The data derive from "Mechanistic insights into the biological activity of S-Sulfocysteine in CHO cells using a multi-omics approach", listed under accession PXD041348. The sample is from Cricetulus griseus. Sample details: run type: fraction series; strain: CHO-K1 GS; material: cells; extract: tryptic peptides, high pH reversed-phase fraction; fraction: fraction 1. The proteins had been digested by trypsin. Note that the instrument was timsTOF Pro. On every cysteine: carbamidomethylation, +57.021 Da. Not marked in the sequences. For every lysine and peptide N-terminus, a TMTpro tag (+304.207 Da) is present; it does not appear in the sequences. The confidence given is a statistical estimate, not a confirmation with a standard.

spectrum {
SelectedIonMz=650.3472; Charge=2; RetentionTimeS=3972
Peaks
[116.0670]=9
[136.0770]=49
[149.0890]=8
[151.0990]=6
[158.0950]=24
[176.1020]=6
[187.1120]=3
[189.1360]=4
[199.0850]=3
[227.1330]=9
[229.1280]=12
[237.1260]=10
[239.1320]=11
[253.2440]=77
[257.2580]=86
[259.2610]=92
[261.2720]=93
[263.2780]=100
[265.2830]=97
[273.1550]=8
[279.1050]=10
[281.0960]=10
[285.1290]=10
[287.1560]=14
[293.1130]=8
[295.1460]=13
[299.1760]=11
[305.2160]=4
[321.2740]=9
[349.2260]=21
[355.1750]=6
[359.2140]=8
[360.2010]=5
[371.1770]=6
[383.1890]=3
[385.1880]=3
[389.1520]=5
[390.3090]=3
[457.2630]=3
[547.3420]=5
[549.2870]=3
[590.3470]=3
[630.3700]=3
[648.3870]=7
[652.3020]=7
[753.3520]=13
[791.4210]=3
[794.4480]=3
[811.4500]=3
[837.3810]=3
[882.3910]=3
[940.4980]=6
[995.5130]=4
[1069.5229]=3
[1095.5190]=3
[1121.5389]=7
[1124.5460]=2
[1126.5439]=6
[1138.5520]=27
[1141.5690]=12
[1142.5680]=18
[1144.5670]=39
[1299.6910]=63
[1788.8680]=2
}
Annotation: 136.0770 Y immonium | 158.0950 y1-17 | 229.1280 y2-17 | 305.2160 whole tag | 360.2010 y3 | 390.3090 a1 | 547.3420 b2 | 630.3700 b3-18 | 648.3870 b3 | 652.3020 y5 | 753.3520 y6 | 811.4500 b4 | 882.3910 y7 | 940.4980 b5 | 1299.6910 prec
Suggested sequence: LETYENAR (prob. 0.90)
Modifications: only the fixed ones
Formula: C50[13C]7H91N13[15N]2O19
Monoisotopic mass: 1298.6791 Da
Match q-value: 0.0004